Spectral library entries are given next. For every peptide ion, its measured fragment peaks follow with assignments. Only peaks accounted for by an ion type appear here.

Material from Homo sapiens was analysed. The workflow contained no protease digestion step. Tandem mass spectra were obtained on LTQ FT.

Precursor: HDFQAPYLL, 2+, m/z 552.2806
[
110.071; 5 = H immonium
120.081; 15 = F immonium
132.101; 9 = y1
136.076; 7 = Y immonium
245.186; 12 = y2
300.132; 5 = b5++
348.658; 9 = b6++
528.221; 11 = b4
599.256; 60 = b5
831.378; 17 = a7
859.372; 100 = b7
972.459; 23 = b8
]
Estimated confidence: probable, 95%

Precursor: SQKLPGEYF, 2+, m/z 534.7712
[
120.081; 51 = F immonium
136.075; 100 = Y immonium
166.086; 74 = y1
198.087; 4 = b2-H2O
199.071; 6 = b2-NH3
216.098; 35 = b2
284.123; 19 = int(PGE)
329.149; 55 = y2
344.192; 10 = b3
370.700; 7 = b7++
397.208; 4 = int(LPGE)
439.266; 13 = b4-H2O
447.188; 19 = int(PGEY)
457.276; 52 = b4
554.326; 6 = b5
612.265; 78 = y5
722.382; 5 = b7-H2O
723.372; 9 = b7-NH3
725.350; 9 = y6
740.394; 86 = b7
853.444; 84 = y7
875.460; 5 = a8
885.446; 11 = b8-H2O
903.457; 48 = b8
]
Estimated confidence: confident, 99%